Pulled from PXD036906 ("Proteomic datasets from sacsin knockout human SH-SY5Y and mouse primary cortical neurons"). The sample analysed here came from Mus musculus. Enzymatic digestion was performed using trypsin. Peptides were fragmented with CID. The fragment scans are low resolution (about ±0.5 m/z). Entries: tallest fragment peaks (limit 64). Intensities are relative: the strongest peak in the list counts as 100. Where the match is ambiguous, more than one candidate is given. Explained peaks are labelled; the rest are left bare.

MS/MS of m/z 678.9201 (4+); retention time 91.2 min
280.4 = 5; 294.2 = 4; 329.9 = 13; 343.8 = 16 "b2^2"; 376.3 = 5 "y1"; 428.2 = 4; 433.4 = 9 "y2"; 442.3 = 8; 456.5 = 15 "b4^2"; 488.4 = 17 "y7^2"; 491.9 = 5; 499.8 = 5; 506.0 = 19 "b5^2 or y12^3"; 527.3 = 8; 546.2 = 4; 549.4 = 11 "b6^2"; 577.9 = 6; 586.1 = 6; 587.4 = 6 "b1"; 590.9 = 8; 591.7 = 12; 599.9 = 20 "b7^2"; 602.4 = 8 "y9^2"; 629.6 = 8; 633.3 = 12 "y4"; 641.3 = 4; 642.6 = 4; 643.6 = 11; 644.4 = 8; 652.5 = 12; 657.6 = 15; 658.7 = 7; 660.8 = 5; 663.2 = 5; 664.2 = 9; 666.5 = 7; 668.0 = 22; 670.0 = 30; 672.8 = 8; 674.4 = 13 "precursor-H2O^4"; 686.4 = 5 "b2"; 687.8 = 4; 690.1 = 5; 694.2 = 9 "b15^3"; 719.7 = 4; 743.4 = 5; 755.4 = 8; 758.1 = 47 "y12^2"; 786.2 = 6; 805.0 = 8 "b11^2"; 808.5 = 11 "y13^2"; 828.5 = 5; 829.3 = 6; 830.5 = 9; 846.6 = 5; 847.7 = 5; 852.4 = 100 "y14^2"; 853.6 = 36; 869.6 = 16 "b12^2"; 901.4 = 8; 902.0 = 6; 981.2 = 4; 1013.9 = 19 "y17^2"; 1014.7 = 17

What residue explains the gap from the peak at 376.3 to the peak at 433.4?
gap=57.1; residue=glycine (G); residue mass=57.0

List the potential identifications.
(+229.16)-K(+229.16)VPQVSTPTLVEVSRSLGK(+229.16), firm, 99%